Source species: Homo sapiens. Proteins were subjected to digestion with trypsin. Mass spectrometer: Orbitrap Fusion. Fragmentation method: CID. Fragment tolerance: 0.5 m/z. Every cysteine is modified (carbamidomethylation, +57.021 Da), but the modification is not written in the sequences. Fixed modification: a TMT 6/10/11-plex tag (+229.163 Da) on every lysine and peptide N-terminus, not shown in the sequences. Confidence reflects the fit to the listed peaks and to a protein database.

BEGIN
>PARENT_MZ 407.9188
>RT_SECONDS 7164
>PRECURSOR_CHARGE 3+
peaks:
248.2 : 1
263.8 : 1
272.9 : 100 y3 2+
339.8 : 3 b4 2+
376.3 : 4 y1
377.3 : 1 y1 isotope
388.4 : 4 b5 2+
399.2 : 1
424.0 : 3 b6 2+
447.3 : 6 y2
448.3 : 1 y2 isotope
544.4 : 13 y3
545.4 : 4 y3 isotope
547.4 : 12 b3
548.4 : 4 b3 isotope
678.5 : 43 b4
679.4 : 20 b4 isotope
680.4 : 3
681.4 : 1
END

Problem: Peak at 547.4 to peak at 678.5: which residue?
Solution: Difference 131.1, in line with methionine (M) (residue mass 131.0).

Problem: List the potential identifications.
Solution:
- LFGMPAK, 0.99

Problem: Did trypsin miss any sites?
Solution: No.